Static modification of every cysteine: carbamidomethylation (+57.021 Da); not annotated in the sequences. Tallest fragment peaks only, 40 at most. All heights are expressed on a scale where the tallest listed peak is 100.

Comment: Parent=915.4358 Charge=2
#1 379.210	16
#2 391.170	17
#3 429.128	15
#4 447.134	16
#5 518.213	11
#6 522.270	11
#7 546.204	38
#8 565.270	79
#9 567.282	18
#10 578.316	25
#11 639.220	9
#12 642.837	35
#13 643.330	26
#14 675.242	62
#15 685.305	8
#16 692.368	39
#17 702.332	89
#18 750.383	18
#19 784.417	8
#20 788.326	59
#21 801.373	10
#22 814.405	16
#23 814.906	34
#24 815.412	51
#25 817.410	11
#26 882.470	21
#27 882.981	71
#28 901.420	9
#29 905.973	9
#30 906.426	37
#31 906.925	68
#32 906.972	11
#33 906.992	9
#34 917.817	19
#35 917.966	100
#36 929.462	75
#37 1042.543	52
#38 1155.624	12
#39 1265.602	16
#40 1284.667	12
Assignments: 379.210 y3; 565.270 y5; 702.332 y6; 815.412 y7; 929.462 y8; 1042.543 y9; 1155.624 y10; 578.316 y10^2; 1284.667 y11; 642.837 y11^2; 692.368 y12^2; 814.405 y14^2; 447.134 b4; 546.204 b5; 675.242 b6; 788.326 b7; 901.420 b8; 1265.602 b11; 685.305 y6-17; 429.128 b4-18; 906.426 precursor-18^2; 906.925 precursor-17^2
Leading candidate: SDEDVEILNIHGEGFR (prob. 0.99)
Monoisotopic mass: 1828.8592 Da
Precursor mass error: -1.2 ppm
Explained intensity: 67%
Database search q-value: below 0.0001
Precursor neutral mass: 1828.857 Da
Order not fixed by the main ion series: S1-D2, E3-D4, G12-E13, G14-R16

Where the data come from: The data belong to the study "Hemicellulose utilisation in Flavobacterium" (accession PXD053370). Biological source: Flavobacterium sp. F52. Sample details: material: whole cells; medium: minimal A medium with glucose. For digestion, trypsin was used. Instrument | Orbitrap Fusion.